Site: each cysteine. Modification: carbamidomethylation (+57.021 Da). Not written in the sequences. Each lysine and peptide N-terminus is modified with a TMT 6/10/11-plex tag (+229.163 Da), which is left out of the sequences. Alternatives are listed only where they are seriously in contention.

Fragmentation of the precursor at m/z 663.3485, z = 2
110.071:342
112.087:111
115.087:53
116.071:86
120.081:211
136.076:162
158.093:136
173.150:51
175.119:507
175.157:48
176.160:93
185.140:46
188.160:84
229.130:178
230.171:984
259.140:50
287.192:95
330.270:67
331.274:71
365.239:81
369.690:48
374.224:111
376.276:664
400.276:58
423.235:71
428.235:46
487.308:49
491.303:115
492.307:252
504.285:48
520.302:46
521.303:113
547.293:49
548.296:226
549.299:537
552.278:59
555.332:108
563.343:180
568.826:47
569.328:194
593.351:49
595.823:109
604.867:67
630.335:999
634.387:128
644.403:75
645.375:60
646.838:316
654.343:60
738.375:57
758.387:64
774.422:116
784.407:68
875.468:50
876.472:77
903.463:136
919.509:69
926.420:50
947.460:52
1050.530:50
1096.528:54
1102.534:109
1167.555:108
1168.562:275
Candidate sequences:
1. GISSAEEFTR [99%]
Formula: C54[13C]4H93N14[15N]O20 | Intensity explained: 29% | Cleavages seen: 8 of 9 | From protein: Phycobiliprotein ApcE (apcE, P28035) | Location: 360-369 | Taxon: Synechococcus sp. | Observed mass: 1324.682 Da
Identified fragments:
intact tag	230.171
y1	175.119
immonium F	120.081
b7	903.463
y1-NH3	158.093
b6	774.422
immonium R-NH3	112.087
b1	287.192
y3	423.235
b5	645.375
parent-H2O++	654.343
y4	552.278
b2	400.276
b8	1050.530
y2-NH3	259.140
a7	875.468
y8	926.420
b3	487.308

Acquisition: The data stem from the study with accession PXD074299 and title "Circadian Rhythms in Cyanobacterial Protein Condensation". Sample organism: Synechococcus elongatus PCC 7942 = FACHB-805. Conditions of this sample: strain: PCC 7942; time: dawn; extract: soluble supernatant fraction. Digested with trypsin. MS/MS on Orbitrap Fusion Lumos, fragmentation by HCD.